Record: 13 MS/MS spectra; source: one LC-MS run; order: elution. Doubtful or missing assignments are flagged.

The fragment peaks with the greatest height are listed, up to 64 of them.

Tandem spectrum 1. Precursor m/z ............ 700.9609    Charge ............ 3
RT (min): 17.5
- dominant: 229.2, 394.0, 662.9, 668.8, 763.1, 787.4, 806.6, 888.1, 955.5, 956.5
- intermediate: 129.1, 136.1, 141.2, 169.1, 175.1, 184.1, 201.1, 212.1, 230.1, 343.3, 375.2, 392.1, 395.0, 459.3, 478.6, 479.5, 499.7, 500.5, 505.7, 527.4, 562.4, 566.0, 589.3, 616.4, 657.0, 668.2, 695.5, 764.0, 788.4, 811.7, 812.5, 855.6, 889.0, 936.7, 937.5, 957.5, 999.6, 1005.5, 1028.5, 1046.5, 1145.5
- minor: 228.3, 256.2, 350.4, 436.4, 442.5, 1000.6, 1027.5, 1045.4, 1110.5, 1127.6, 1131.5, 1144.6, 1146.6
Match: NNYSPGRFS(+79.97)PDSHCVANR, 0.75; NNYSPGRFSPDS(+79.97)HCVANR, 0.05
Labelled peaks under the best match:
175.1  y1
459.3  y4
562.4  y5
350.4  y6 2+
499.7  y9 2+
657.0  y11 2+
811.7  y14 2+
855.6  y15 2+
662.9  y17 3+
229.2  b2
392.1  b3
806.6  y15-H3PO4 2+
888.1  y16-H3PO4 2+
212.1  b2-NH3
375.2  b3-NH3
1005.5  b9-H3PO4
201.1  a2
763.1  y14-H3PO4 2+ or y13 2+
936.7  y16 2+ or b8
668.8  p-H3PO4 3+
136.1  imm Y

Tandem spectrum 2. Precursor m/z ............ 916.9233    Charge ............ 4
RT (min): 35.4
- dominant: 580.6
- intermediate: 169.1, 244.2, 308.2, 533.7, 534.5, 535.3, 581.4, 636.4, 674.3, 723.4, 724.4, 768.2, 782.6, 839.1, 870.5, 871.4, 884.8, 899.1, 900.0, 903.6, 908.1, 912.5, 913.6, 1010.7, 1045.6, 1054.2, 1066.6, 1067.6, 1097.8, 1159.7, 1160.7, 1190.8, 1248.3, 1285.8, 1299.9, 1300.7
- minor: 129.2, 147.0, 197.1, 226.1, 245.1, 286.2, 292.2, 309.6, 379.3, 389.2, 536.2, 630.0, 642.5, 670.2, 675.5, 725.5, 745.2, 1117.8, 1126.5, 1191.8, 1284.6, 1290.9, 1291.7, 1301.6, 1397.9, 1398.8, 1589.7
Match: LGHASTNQSDTSHLLNQTGGSSGEDCPVFSTPGHPK with an M+1 precursor, 0.25; LGHASTN(+0.98)QSDTSHLLNQTGGSSGEDCPVFSTPGHPK, 0.20; LGHASTNQ(+0.98)SDTSHLLNQTGGSSGEDCPVFSTPGHPK, 0.20; LGHASTNQSDTSHLLNQ(+0.98)TGGSSGEDCPVFSTPGHPK, 0.10
Labelled peaks under the best match:
147.0  y1
244.2  y2
535.3  y5
636.4  y6
723.4  y7
870.5  y8
1066.6  y10
533.7  y10 2+
1284.6  y12
308.2  b3
379.3  b4
839.1  b16 2+
1010.7  b20 2+
674.3  b20 3+
1054.2  b21 2+
1097.8  b22 2+
1190.8  b24 2+
1248.3  b25 2+
1299.9  b26 2+
899.1  b27 3+
1397.9  b28 2+
129.2  y1-H2O
226.1  y2-H2O
912.5  p-H2O 4+
536.2  y5 M+1
724.4  y7 M+1
871.4  y8 M+1
1067.6  y10 M+1

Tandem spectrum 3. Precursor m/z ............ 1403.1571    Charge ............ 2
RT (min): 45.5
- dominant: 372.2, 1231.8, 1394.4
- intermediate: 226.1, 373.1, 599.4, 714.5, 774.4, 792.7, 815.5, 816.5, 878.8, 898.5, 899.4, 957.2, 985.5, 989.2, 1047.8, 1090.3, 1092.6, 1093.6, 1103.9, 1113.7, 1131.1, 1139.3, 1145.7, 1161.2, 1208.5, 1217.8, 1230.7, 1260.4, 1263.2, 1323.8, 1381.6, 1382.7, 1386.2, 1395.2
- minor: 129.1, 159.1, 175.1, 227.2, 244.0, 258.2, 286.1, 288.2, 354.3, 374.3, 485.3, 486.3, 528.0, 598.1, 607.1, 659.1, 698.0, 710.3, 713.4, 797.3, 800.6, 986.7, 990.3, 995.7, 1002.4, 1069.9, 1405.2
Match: GKGTPSPSWSQQ(+0.98)CSGSLETATDNLPQK, 0.40; GKGTPSPSWSQ(+0.98)QCSGSLETATDNLPQK, 0.05
Labelled peaks under the best match:
372.2  y3
485.3  y4
599.4  y5
714.5  y6
815.5  y7
1047.8  y19 2+
1231.8  y23 2+
898.5  b9
985.5  b10
1113.7  b11
1161.2  b23 2+
1217.8  b24 2+
129.1  y1-H2O
258.2  y2-NH3
354.3  y3-H2O
226.1  b3-NH3
607.1  b7-H2O
1394.4  p-H2O 2+
159.1  imm W
373.1  y3 M+1
986.7  b10 M+1

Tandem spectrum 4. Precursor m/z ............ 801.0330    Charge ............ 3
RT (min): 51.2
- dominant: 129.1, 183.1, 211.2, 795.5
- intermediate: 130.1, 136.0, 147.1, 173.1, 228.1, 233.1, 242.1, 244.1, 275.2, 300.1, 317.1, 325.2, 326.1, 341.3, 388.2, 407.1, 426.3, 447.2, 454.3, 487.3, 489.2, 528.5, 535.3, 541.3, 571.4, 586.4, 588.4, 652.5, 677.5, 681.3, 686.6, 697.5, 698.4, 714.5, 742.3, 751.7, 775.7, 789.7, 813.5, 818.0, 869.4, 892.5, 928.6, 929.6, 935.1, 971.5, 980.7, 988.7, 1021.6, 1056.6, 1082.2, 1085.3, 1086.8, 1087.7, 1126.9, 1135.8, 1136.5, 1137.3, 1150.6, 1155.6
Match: no peptide assigned

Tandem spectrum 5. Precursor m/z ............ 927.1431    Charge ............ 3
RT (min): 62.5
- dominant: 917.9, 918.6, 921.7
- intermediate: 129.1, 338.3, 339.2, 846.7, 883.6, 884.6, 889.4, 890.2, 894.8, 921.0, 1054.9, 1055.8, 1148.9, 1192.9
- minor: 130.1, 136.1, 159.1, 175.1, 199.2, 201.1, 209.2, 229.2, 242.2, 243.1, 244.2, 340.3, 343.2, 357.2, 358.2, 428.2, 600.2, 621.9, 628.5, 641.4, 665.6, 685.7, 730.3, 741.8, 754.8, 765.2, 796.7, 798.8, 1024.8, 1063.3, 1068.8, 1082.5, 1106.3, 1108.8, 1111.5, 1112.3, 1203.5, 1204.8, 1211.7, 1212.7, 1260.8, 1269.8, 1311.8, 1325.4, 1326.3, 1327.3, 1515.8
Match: QKTEAQVTLLAEQGDRLYGLEMER with an M+1 precursor, 0.95
Mods: none
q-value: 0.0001
Labelled peaks:
175.1  y1
641.4  y10 2+
1111.5  y19 2+
129.1  b2 2+
229.2  a2
921.0  p-H2O 3+
136.1  imm Y

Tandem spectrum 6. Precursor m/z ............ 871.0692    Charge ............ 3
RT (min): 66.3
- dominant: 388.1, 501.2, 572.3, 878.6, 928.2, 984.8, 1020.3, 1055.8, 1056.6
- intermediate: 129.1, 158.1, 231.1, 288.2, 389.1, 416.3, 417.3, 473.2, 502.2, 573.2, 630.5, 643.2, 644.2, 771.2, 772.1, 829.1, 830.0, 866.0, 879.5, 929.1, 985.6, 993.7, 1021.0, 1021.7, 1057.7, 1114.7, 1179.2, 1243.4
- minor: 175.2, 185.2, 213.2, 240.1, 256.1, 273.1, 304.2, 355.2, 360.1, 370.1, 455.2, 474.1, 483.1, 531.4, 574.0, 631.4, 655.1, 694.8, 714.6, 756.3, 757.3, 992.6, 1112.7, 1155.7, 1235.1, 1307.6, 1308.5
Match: not identified

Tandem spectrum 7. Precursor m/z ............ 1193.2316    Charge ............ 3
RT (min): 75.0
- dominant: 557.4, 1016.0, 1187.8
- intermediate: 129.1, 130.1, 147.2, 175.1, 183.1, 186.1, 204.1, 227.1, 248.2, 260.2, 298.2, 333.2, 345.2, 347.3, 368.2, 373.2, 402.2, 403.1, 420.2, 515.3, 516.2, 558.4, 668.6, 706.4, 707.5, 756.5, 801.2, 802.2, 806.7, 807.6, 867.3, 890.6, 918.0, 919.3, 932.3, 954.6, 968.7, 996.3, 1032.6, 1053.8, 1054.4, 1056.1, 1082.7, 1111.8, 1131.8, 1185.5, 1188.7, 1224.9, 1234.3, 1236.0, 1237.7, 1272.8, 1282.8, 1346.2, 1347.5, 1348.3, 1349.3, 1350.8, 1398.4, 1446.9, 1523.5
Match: ANFSLPEKCDYMDEVTYGELEKEEAQPIVTK with an M+1 precursor, 0.90
Mods: none
Source protein: Heterogeneous nuclear ribonucleoprotein U-like protein 2 (Hnrnpul2, Q00PI9)
Residues: 592-622
Labelled peaks:
147.2  y1
248.2  y2
347.3  y3
557.4  y5
756.5  y7
918.0  y16 2+
186.1  b2
333.2  b3
420.2  b4
1446.9  b25 2+
129.1  y1-H2O
402.2  b4-H2O
515.3  b5-H2O
558.4  y5 M+1

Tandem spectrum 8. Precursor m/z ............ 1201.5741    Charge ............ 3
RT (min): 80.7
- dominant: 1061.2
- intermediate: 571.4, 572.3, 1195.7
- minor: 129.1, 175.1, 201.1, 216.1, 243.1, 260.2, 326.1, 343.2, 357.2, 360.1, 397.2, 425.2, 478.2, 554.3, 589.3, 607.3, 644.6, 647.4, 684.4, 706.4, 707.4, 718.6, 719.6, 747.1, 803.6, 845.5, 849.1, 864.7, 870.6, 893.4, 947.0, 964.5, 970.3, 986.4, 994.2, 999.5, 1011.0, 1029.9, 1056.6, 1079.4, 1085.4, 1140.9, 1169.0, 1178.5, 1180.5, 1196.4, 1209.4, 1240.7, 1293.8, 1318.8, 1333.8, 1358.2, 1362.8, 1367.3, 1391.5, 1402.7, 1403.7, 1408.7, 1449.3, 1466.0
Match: MSMKEVDEQMLNVQN(+0.98)KNSSYFVEWIPNNVK, 0.25; MSMKEVDEQMLNVQNKN(+0.98)SSYFVEWIPNNVK, 0.25; MSMKEVDEQMLNVQ(+0.98)NKNSSYFVEWIPNNVK, 0.20; MSMKEVDEQMLN(+0.98)VQNKNSSYFVEWIPNNVK, 0.15
Labelled peaks under the best match:
571.4  y5
684.4  y6
870.6  y7
849.1  y14 2+
1449.3  y24 2+
478.2  b4
607.3  b5
706.4  b6
1011.0  b17 2+
1367.3  b23 2+
129.1  y1-H2O
554.3  y5-NH3
201.1  b2-H2O
589.3  b5-H2O
1195.7  p-H2O 3+
572.3  y5 M+1
707.4  b6 M+1

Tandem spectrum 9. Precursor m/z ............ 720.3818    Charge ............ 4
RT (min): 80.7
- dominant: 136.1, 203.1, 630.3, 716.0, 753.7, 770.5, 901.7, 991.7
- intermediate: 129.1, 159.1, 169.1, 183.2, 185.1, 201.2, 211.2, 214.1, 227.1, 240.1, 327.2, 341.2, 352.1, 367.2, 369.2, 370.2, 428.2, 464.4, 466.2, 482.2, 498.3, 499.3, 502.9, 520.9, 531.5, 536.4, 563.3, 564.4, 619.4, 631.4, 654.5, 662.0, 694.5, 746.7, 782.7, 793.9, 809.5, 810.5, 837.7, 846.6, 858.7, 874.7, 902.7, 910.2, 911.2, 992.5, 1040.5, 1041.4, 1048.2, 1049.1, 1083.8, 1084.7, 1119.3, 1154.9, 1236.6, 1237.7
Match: QQELAAAALYQQLQHQHFLQ(+0.98)LVGSR, 0.50; QQELAAAALYQQLQHQ(+0.98)HFLQLVGSR, 0.30; QQELAAAALYQQLQHQHFLQLVGSR(+0.98), 0.05
Source protein: GRB10-interacting GYF protein 1 (Gigyf1, Q99MR1)
Residues: 556-580
Labelled peaks under the best match:
531.5  y5
782.7  y13 2+
846.6  y14 2+
837.7  y14-H2O 2+
482.2  b4-NH3
694.5  b7-H2O
662.0  y16 3+ or y11 2+
716.0  p-H2O 4+
136.1  imm Y

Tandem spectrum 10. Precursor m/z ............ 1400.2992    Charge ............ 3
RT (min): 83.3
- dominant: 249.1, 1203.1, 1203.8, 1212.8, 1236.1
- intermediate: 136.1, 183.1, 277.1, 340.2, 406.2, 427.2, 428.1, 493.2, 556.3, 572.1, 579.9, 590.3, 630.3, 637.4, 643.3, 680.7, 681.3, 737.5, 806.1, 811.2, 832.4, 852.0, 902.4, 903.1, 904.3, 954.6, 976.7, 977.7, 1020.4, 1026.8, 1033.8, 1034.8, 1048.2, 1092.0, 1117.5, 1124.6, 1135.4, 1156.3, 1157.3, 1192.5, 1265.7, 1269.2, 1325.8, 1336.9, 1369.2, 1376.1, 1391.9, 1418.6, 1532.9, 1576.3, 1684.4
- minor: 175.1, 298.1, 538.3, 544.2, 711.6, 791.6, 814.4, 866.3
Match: YIESPLESESPN(+0.98)DSLILEDDSEDFISDNREENQNVR, 0.55; YIESPLESESPNDSLILEDDSEDFISDN(+0.98)REENQNVR, 0.15; YIESPLESESPNDSLILEDDSEDFISDNREENQNVR with an M+1 precursor, 0.10
Labelled peaks under the best match:
175.1  y1
630.3  y5
579.9  y9 2+
637.4  y10 2+
737.5  y12 2+
811.2  y13 2+
976.7  y16 2+
1156.3  y19 2+
1212.8  y20 2+
1269.2  y21 2+
1325.8  y22 2+
1369.2  y23 2+
1532.9  y26 2+
1576.3  y27 2+
1684.4  y29 2+
1236.1  y32 3+
1265.7  y33 3+
277.1  b2
406.2  b3
493.2  b4
590.3  b5
832.4  b7
1135.4  b10
1124.6  b20 2+
814.4  b7-H2O
249.1  a2
1020.4  a9
1117.5  b10-H2O or y29-H2O 3+
1203.8  y20-H2O 2+ or y31 3+
136.1  imm Y

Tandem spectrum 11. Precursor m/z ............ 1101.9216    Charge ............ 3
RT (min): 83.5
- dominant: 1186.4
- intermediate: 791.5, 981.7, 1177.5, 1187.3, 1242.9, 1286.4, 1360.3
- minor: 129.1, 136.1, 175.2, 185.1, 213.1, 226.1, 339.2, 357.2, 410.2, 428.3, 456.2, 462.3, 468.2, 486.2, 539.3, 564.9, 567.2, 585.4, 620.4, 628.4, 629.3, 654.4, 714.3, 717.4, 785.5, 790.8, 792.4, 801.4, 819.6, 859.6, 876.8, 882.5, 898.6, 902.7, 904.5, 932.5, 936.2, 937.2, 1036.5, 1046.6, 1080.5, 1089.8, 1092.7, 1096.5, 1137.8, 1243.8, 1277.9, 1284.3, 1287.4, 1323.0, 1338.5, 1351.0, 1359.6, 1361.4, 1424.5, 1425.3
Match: VLGSVEFSLPPSQPLPAGTSPIHTSLLDMRR with an M+1 precursor, 0.60; VLGSVEFSLPPSQ(+0.98)PLPAGTSPIHTSLLDMRR, 0.25
Labelled peaks under the best match:
175.2  y1
462.3  y3
876.8  y16 2+
981.7  y18 2+
1137.8  y21 2+
1186.4  y22 2+
1242.9  y23 2+
1286.4  y24 2+
1424.5  y26 2+
213.1  b2
357.2  b4
456.2  b5
585.4  b6
932.5  b9
339.2  b4-H2O
801.4  b8-H2O
185.1  a2
904.5  a9
791.5  a8 or y22 3+
1177.5  y22-H2O 2+ or y22-NH3 2+

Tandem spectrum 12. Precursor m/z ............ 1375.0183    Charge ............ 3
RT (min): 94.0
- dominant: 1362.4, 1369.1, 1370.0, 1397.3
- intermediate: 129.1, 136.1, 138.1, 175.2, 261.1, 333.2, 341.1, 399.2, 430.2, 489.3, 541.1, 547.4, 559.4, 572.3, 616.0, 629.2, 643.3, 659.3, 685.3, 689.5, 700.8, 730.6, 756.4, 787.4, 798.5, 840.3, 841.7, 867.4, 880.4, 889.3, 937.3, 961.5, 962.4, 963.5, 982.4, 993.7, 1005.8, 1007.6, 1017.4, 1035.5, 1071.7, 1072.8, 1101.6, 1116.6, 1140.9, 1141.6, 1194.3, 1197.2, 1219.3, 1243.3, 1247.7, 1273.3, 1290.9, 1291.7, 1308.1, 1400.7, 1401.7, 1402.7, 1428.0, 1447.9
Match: ETKAEDEDVVLTPDGTREFLTFEVPLNDSGSAGLGVSVK with an M+1 precursor, 0.20; ETKAEDEDVVLTPDGTREFLTFEVPLN(+0.98)DSGSAGLGVSVK, 0.05
Labelled peaks under the best match:
333.2  y3
489.3  y5
659.3  y7
730.6  y8
961.5  y11
1400.7  y15
1290.9  y25 2+
430.2  b4
559.4  b5
1017.4  b9
1116.6  b10
993.7  b18 2+
1247.7  b22 2+
129.1  y1-H2O
341.1  b3-H2O
1401.7  y15 M+1

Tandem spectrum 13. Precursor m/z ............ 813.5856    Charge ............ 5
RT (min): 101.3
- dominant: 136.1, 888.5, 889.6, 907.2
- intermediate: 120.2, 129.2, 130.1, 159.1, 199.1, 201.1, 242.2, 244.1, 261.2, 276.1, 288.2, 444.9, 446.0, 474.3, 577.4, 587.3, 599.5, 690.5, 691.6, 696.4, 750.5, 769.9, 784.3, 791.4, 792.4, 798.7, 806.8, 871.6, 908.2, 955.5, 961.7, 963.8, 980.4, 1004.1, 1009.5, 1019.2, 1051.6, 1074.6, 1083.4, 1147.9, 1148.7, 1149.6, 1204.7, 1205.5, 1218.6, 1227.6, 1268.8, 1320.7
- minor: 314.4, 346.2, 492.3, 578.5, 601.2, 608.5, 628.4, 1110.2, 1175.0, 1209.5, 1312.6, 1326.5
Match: ESFQIFLDELHEHGQLHSMSSWMELYPTISSDIR with an M+1 precursor, 0.80; ESFQIFLDELHEHGQ(+0.98)LHSMSSWMELYPTISSDIR, 0.05
Source protein: Pre-mRNA-processing factor 40 homolog A (Prpf40a, Q9R1C7)
Residues: 608-641
Labelled peaks under the best match:
288.2  y2
577.4  y5
690.5  y6
791.4  y7
888.5  y8
444.9  y8 2+
1051.6  y9
492.3  b4
980.4  b8
1074.6  b18 2+
199.1  b2-H2O
346.2  b3-H2O
474.3  b4-H2O
587.3  b5-H2O
120.2  imm F
136.1  imm Y
159.1  imm W
578.5  y5 M+1
691.6  y6 M+1
889.6  y8 M+1

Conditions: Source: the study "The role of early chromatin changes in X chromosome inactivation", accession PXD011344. Source organism: Mus musculus. Conditions of this sample: strain: TX1072 female embryonic stem cell line or derived clone; material: embryonic stem cell nuclear extract; extract: anti-FLAG immunoprecipitation, on-bead digest. The digestion used trypsin. Instrument: Orbitrap Fusion (fragmentation by HCD). Fragment tolerance: 0.5 m/z.